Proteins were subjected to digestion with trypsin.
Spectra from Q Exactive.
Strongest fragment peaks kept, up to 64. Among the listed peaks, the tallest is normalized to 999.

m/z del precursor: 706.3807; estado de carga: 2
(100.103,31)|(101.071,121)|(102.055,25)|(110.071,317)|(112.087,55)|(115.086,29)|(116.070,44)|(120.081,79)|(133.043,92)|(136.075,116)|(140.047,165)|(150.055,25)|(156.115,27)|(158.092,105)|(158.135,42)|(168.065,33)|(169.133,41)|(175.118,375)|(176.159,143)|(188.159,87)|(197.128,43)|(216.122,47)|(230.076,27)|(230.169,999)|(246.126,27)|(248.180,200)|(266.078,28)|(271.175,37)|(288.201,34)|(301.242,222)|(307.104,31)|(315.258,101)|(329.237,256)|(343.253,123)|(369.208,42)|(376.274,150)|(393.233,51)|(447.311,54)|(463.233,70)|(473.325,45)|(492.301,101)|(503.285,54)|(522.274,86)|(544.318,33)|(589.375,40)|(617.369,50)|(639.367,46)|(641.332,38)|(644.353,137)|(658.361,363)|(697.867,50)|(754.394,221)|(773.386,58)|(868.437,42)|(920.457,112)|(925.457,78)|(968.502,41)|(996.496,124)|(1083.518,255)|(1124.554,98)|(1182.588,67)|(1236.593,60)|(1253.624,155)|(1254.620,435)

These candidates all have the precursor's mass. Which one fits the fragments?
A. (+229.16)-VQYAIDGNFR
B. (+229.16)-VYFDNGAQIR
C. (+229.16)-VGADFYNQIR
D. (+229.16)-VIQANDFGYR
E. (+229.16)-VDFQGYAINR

B: (+229.16)-VYFDNGAQIR. Matched fragment ions of the b and y series: 3 for A, 15 for B, 6 for C, 3 for D and 4 for E.

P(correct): 0.99
Fragment assignments:
mz,ion
101.071,imm(Q)
112.087,imm(R-NH3)
120.081,imm(F)
136.075,imm(Y)
158.092,y(1)-NH3
175.118,y(1)
230.169,intact tag
271.175,y(2)-NH3
288.201,y(2)
301.242,a(1)
329.237,b(1)
492.301,b(2)
544.318,y(5)
639.367,b(3)
641.332,y(6)-NH3
658.361,y(6)
697.867,precursor-NH3++
754.394,b(4)
773.386,y(7)
868.437,b(5)
920.457,y(8)
925.457,b(6)
968.502,a(7)
996.496,b(7)
1083.518,y(9)
1124.554,b(8)